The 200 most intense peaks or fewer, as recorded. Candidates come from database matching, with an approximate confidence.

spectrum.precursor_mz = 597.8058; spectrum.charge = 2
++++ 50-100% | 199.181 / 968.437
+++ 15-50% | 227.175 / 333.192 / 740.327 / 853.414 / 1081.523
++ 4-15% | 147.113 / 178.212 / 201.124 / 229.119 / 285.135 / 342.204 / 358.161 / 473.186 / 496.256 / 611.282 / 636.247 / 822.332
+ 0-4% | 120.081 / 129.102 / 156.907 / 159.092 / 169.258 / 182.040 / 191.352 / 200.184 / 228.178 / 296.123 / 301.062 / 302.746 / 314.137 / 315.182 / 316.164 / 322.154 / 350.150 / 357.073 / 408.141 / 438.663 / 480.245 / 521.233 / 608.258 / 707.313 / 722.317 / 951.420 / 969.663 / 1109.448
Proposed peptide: LLDIEDYWK (prob. 99%)
Mods: none
Molecular formula: C57H83N11O17
Error: +0.2 ppm
Explained intensity: 90%
Bonds covered: 8 of 8
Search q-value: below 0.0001
Observed mass: 1193.597 Da
What each peak is: 129.102 y1-H2O, 147.113 y1, 159.092 Imm-W, 199.181 a2, 200.184 a2 M+1, 201.124 int. LD-CO, 227.175 b2, 228.178 b2 M+1, 229.119 int. LD, 315.182 y2-H2O, 316.164 y2-NH3, 322.154 int. YW-CO, 333.192 y2, 342.204 b3, 350.150 int. YW, 358.161 int. DIE, 408.141 int. EDY, 473.186 int. DIED, 496.256 y3, 611.282 y4, 722.317 y5-H2O, 740.327 y5, 853.414 y6, 951.420 y7-NH3, 968.437 y7, 1081.523 y8

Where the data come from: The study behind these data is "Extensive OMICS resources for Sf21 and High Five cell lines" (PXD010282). Organisms in this study: Spodoptera frugiperda and Trichoplusia ni. Conditions of this sample: strain: High Five; material: cells; extract: tryptic peptides, high pH reversed-phase prefractionated; method: MaxQuant Andromeda peak list, HCD FTMS. Digested with trypsin. The software merged each recognised isotope cluster into one peak at charge 1.